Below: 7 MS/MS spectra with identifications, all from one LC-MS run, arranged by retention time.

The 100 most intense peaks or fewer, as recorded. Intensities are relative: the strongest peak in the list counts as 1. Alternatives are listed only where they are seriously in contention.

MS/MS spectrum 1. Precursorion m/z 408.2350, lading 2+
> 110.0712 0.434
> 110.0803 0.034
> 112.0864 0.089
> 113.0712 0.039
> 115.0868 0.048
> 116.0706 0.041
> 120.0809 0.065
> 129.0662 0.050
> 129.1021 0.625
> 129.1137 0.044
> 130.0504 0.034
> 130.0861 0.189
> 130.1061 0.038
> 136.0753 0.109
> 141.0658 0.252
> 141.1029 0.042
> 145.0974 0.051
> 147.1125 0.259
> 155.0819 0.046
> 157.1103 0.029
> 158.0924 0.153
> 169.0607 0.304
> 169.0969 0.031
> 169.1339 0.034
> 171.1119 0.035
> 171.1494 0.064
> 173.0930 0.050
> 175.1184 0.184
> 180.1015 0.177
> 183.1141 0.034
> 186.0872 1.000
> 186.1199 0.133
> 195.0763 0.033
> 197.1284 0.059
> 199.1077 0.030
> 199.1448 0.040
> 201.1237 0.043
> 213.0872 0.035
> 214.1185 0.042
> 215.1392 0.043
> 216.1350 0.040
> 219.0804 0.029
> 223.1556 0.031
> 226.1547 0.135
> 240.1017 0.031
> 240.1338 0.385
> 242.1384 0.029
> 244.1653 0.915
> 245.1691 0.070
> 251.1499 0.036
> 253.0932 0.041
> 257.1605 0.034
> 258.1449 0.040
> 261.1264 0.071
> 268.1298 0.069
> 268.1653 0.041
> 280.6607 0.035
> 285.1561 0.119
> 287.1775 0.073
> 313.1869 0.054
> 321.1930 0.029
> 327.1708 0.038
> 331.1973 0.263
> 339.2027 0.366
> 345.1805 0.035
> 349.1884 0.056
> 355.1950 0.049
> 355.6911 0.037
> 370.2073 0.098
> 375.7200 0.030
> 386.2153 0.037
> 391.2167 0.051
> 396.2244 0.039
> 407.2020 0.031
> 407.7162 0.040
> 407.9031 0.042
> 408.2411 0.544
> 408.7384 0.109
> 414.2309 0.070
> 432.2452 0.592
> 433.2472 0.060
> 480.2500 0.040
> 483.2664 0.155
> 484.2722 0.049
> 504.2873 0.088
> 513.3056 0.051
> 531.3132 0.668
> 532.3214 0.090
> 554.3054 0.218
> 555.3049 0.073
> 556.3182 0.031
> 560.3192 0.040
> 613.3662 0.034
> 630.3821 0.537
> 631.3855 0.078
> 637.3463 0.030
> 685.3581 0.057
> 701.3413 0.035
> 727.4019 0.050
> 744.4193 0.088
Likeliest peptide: ANVVTSPK, near certain
Annotated peaks:
y1 147.1125
y2 244.1653
y3 331.1973
y4 432.2452
y5 531.3132
y6 630.3821
y7 744.4193
b2 186.0872
b3 285.1561
y1-H2O 129.1021
y1-NH3 130.0861
y2-H2O 226.1547
y3-H2O 313.1869
y4-H2O 414.2309
y5-H2O 513.3056
y7-NH3 727.4019
b2-NH3 169.0607
b3-NH3 268.1298
a2 158.0924
a3 257.1605
int. VV-CO 171.1494
int. VT-H2O 183.1141
int. VV 199.1448
int. VT 201.1237
int. NV 214.1185
y2 isotope 245.1691
y4 isotope 433.2472
y5 isotope 532.3214
y6 isotope 631.3855

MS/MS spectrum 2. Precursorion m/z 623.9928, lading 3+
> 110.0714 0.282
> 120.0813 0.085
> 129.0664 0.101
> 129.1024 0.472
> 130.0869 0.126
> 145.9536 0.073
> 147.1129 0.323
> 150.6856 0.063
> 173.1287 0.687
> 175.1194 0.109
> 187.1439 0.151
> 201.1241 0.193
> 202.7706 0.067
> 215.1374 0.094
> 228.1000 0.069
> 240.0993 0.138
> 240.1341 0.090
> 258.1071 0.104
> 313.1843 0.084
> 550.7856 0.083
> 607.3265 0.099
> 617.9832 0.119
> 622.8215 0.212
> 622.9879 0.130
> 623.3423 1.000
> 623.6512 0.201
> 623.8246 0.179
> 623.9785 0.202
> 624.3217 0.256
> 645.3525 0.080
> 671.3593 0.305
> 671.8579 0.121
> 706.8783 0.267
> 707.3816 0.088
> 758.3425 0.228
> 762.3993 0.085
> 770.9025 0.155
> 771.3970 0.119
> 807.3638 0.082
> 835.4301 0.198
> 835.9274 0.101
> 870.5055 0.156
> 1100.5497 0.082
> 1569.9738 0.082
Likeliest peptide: SLEQAGALDDPNRGSLVK, very likely
Annotated peaks:
y1 147.1129
y8 870.5055
y10 1100.5497
y10++ 550.7856
y11++ 607.3265
y13++ 671.3593
y14++ 706.8783
y15++ 770.9025
y16++ 835.4301
b2 201.1241
y1-H2O 129.1024
y1-NH3 130.0869
y4-NH3++ 215.1374
y15-NH3++ 762.3993
a2 173.1287
prec-H2O+++ 617.9832
int. AG 129.0664
int. EQ-H2O 240.0993
int. EQ 258.1071
int. AGAL 313.1843
y13++ isotope 671.8579
y14++ isotope 707.3816
y15++ isotope 771.3970
y16++ isotope 835.9274

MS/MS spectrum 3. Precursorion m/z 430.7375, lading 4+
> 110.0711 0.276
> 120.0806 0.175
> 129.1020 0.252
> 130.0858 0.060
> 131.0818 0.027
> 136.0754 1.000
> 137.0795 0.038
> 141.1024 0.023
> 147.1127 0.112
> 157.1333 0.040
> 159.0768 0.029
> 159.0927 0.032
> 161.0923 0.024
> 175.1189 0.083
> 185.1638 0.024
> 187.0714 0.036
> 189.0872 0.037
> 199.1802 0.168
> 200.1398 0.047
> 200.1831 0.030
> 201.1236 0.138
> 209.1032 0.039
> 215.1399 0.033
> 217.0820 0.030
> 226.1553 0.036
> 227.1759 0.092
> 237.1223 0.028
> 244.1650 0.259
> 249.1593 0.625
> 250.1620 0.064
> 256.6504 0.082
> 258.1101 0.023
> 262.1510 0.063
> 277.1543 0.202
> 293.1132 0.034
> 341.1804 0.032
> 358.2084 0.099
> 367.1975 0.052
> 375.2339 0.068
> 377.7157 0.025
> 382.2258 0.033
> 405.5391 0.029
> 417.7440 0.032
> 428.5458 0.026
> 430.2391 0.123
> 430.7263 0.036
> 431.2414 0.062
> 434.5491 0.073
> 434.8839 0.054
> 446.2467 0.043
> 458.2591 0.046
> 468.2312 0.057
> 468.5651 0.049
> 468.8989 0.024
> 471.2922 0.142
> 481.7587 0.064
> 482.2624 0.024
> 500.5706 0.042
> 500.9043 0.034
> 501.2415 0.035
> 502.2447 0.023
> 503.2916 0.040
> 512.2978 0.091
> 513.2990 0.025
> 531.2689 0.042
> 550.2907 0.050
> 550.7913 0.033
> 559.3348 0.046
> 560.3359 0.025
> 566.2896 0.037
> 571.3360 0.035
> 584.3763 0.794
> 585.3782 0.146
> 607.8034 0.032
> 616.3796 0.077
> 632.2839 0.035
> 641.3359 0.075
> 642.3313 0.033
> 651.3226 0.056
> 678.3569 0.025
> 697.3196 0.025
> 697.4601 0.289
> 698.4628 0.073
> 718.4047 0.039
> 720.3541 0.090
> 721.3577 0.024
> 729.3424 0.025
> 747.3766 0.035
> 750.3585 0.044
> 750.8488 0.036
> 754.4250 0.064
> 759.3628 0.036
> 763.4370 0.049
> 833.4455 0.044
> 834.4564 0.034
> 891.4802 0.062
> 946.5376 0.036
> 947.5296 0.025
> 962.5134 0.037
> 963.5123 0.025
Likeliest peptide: KISEIEDAAFLAREK, very likely
Annotated peaks:
y1 147.1127
y4 503.2916
y5 616.3796
y6 763.4370
y6++ 382.2258
y7++ 417.7440
b4 458.2591
b5 571.3360
y1-H2O 129.1020
y1-NH3 130.0858
y10-H2O++ 566.2896
imm. F 120.0806

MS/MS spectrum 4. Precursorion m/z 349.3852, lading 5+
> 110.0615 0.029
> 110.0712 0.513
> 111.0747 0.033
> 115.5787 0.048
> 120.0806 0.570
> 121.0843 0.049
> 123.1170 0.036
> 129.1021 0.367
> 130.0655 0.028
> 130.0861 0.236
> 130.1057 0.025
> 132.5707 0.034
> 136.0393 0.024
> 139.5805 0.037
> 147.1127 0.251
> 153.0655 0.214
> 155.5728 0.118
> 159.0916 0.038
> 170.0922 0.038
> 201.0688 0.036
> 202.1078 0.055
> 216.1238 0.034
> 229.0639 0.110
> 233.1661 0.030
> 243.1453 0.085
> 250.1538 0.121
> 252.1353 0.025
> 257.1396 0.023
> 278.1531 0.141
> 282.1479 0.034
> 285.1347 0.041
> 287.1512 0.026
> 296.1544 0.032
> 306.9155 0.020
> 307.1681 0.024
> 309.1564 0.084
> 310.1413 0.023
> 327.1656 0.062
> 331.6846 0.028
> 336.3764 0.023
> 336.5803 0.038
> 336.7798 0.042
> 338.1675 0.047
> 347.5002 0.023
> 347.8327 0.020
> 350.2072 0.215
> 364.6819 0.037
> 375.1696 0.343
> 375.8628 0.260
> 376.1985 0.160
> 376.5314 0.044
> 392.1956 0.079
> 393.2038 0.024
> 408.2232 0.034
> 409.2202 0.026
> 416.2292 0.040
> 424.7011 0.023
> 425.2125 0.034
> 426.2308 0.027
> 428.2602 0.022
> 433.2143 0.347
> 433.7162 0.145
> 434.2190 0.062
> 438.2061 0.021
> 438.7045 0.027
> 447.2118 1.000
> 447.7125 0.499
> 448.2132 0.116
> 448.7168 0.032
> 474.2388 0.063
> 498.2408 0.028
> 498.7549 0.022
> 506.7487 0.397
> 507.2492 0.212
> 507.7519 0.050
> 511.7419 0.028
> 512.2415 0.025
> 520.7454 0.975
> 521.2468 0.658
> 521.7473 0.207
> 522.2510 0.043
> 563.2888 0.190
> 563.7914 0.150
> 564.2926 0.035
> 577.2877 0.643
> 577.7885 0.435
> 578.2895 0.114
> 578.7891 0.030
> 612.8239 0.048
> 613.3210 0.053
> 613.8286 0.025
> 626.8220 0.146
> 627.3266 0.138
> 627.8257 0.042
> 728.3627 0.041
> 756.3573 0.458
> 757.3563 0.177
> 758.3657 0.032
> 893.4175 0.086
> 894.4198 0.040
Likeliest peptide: FREWHHFLVVNMK, near certain
Annotated peaks:
y1 147.1127
y2 278.1531
y2++ 139.5805
y3 392.1956
b3 433.2143
b5 756.3573
b6 893.4175
b6++ 447.2118
b7++ 520.7454
b7+++ 347.5002
b8++ 577.2877
b9++ 626.8220
y1-H2O 129.1021
y1-NH3 130.0861
y3-NH3 375.1696
y4-NH3 474.2388
b2-NH3 287.1512
b6-H2O++ 438.2061
b7-H2O++ 511.7419
a5 728.3627
int. HF-CO 257.1396
int. HF 285.1347
imm. H 110.0712
imm. F 120.0806
imm. W 159.0916
imm. H isotope 111.0747
imm. F isotope 121.0843
y1-H2O isotope 130.1057
b7+++ isotope 347.8327
b3 isotope 434.2190
b6++ isotope 447.7125
b6++ 2nd isotope 448.2132
b6++ 3rd isotope 448.7168
b7-H2O++ isotope 512.2415
b7++ isotope 521.2468
b7++ 2nd isotope 521.7473
b7++ 3rd isotope 522.2510
b8++ isotope 577.7885
b8++ 2nd isotope 578.2895
b8++ 3rd isotope 578.7891
b9++ isotope 627.3266
b9++ 2nd isotope 627.8257
b5 isotope 757.3563
b5 2nd isotope 758.3657
b6 isotope 894.4198

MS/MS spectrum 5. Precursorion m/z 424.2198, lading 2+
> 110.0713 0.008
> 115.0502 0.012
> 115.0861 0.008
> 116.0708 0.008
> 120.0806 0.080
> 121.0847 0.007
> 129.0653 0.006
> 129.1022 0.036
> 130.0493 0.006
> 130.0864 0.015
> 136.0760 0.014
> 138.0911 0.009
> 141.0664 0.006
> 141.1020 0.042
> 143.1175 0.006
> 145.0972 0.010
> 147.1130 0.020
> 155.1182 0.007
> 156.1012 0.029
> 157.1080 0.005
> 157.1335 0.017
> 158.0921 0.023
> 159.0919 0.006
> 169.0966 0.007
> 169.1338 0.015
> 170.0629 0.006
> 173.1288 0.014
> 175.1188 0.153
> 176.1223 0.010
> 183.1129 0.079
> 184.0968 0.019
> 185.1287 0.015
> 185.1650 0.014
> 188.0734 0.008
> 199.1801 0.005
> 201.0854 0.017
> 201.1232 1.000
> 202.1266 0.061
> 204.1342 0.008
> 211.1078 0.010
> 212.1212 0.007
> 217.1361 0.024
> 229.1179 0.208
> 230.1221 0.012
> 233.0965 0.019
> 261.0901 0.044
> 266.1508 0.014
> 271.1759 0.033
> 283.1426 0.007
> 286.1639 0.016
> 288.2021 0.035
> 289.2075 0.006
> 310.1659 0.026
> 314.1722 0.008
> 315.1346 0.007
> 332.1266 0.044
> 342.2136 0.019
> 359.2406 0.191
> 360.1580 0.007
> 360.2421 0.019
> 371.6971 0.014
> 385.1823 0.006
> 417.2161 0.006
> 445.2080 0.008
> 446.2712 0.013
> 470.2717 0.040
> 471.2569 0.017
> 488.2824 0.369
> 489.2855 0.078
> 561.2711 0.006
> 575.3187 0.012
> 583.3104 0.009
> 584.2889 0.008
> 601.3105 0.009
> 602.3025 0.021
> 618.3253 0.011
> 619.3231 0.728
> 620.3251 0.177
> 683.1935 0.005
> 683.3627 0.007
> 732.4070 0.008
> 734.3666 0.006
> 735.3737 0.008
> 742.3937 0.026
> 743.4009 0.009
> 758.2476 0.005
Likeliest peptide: DLMEAIR, near certain
Annotated peaks:
y1 175.1188
y2 288.2021
y3 359.2406
y4 488.2824
y5 619.3231
y5++ 310.1659
y6 732.4070
b2 229.1179
b3 360.1580
y1-H2O 157.1080
y1-NH3 158.0921
y2-NH3 271.1759
y3-NH3 342.2136
y4-H2O 470.2717
y4-NH3 471.2569
y5-H2O 601.3105
y5-NH3 602.3025
b2-H2O 211.1078
a2 201.1232
int. AI-CO 157.1335
int. AI 185.1287
int. EA 201.0854
int. ME-CO 233.0965
int. ME 261.0901
int. EAI 314.1722
int. MEA 332.1266
int. LMEA 445.2080
y1 isotope 176.1223
a2 isotope 202.1266
b2 isotope 230.1221
y2 isotope 289.2075
y3 isotope 360.2421
y4 isotope 489.2855
y5 isotope 620.3251

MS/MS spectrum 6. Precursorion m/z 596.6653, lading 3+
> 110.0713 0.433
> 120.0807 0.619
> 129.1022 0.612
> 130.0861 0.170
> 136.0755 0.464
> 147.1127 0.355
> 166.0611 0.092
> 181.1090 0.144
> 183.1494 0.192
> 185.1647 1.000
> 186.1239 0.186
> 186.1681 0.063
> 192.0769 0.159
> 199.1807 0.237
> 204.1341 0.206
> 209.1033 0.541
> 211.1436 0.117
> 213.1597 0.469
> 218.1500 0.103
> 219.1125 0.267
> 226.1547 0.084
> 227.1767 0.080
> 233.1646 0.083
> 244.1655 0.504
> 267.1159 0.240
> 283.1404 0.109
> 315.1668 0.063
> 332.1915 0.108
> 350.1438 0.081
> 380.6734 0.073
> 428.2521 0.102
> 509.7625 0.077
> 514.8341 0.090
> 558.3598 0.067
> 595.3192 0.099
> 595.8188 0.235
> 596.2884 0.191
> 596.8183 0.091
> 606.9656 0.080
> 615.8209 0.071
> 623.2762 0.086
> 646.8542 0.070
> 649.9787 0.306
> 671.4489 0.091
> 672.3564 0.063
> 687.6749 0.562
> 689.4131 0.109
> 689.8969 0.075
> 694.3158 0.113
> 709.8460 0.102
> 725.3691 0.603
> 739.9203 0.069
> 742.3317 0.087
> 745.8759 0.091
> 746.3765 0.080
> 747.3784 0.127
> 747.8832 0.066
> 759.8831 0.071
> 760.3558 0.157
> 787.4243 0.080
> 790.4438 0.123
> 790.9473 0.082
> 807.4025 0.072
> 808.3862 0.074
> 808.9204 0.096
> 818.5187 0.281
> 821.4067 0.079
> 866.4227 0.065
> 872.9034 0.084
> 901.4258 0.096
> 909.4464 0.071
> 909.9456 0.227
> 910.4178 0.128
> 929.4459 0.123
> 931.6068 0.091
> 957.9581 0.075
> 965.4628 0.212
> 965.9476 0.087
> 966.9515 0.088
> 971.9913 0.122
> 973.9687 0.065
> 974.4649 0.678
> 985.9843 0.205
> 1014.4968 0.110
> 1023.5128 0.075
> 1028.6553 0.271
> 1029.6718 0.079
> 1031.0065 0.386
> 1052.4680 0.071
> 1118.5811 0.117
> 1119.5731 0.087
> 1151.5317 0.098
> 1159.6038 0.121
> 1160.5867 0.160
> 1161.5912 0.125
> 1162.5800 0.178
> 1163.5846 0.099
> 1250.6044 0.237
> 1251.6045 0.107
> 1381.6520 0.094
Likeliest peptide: AHTTPDHPLFLLLNAK, near certain
Annotated peaks:
y1 147.1127
y2 218.1500
y3 332.1915
y5 558.3598
y6 671.4489
y7 818.5187
y8 931.6068
y9 1028.6553
y9++ 514.8341
y13++ 739.9203
y14++ 790.4438
b2 209.1033
b6 623.2762
b7++ 380.6734
b11++ 615.8209
b12++ 672.3564
y1-H2O 129.1022
y1-NH3 130.0861
y3-NH3 315.1668
y4-NH3 428.2521
b7-H2O 742.3317
a2 181.1090
int. PDH 350.1438
imm. H 110.0713
imm. F 120.0807
y14++ isotope 790.9473

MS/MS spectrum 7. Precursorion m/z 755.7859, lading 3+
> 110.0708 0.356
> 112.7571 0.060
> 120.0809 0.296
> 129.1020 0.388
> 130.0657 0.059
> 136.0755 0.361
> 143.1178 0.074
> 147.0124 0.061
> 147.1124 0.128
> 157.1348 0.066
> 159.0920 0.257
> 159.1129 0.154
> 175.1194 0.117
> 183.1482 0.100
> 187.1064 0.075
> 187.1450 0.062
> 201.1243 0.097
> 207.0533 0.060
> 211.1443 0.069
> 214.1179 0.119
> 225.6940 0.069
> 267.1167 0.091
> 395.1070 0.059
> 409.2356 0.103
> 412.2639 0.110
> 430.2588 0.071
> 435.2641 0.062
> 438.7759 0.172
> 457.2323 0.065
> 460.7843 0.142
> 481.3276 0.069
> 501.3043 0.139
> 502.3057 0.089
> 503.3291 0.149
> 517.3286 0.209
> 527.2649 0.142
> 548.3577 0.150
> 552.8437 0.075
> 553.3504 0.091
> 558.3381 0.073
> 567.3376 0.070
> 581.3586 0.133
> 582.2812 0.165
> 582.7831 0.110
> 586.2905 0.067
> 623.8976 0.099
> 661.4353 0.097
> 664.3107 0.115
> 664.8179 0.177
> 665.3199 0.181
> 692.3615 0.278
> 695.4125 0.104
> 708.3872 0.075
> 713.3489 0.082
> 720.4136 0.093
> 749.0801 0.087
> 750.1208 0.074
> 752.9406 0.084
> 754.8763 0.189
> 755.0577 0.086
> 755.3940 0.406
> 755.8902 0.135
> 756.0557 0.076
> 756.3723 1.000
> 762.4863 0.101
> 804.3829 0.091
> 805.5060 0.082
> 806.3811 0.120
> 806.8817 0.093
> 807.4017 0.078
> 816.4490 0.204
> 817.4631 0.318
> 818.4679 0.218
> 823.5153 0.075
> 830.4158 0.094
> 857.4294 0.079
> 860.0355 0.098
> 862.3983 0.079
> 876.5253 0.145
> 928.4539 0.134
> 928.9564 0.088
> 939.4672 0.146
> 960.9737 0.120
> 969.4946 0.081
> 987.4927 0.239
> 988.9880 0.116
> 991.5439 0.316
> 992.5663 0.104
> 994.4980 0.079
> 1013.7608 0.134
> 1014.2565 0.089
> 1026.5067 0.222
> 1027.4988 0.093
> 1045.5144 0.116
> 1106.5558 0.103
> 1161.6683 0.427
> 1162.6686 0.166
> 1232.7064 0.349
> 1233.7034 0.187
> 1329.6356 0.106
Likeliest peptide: KINRLPTPIAGLDNTILFLR, near certain
Annotated peaks:
y1 175.1194
y3 435.2641
y4 548.3577
y5 661.4353
y6 762.4863
y7 876.5253
y7++ 438.7759
y8 991.5439
y10 1161.6683
y11 1232.7064
b7 823.5153
b7++ 412.2639
b8++ 460.7843
b9++ 517.3286
b10++ 552.8437
b11++ 581.3586
b13++ 695.4125
y7-NH3++ 430.2588
b7-H2O 805.5060
prec-NH3+++ 750.1208
imm. F 120.0809
b10++ isotope 553.3504
y10 isotope 1162.6686
y11 isotope 1233.7034

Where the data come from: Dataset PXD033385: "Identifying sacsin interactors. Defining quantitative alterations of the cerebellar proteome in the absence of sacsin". The study's record names Homo sapiens and Mus musculus. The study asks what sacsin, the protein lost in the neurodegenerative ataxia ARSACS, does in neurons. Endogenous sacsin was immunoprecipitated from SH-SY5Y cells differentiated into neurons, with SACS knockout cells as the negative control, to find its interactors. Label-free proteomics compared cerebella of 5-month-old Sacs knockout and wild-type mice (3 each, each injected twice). Sample conditions: strain: C57BL/6; material: cerebellum; genotype: Sacs knockout; extract: whole tissue lysate (8 M urea); method: Orbitrap Exploris 480. Digested with trypsin. Fragmentation type: HCD.